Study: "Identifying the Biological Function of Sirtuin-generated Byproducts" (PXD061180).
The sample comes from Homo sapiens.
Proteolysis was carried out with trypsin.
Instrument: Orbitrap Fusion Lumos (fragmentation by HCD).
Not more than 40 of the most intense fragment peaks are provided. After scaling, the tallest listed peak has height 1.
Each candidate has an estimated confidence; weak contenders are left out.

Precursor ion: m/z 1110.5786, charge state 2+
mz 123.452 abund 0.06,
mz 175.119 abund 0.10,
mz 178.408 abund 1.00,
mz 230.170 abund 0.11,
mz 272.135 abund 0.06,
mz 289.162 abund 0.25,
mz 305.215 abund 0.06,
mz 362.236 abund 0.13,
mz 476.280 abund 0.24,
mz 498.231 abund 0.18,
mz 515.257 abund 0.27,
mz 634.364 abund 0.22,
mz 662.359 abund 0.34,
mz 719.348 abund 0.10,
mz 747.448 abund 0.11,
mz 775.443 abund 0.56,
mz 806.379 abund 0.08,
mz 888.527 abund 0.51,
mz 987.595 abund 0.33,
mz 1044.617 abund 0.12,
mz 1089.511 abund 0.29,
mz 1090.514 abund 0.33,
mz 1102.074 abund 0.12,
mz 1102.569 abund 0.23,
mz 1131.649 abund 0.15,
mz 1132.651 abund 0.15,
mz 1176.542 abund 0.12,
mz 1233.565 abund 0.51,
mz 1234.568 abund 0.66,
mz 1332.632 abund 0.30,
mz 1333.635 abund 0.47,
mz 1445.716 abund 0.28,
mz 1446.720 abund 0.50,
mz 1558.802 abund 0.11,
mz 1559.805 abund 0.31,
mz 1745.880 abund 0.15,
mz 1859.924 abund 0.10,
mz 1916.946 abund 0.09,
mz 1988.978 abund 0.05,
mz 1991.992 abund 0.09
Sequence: [TMTpro]-GNWLLVGSPWSGFPENR
Match confidence: 99%
Elemental formula: C97[13C]7H151N25[15N]2O27
Calculated mass: 2219.1448 Da
Error: -1.0 ppm
Cleavages seen: 13 of 16
Protein match: Integrin alpha-2 (ITGA2, P17301)
Location: 60-76
Precursor neutral mass: 2219.143 Da
Residues whose order the peaks leave open: P9-W10, G12-F13, P14-E15
Annotated peaks:
175.12: y1 +R
289.16: y2 +N
515.26: y4 +PE
719.35: y6 +GF
806.38: y7 +S
1089.51: y9 +PW
1176.54: y10 +S
1233.57: y11 +G
1332.63: y12 +V
1445.72: y13 +L
1558.80: y14 +L
362.24: b1 +[TMTpro]-G
476.28: b2 +N
662.36: b3 +W
775.44: b4 +L
888.53: b5 +L
987.60: b6 +V
1044.62: b7 +G
1131.65: b8 +S
272.14: y2-NH3
498.23: y4-NH3
634.36: a3
747.45: a4
1102.07: p-NH3^2
305.22: tag ion
1090.51: y9 iso1
1102.57: p-NH3^2 iso1
1132.65: b8 iso1
1234.57: y11 iso1
1333.64: y12 iso1
1446.72: y13 iso1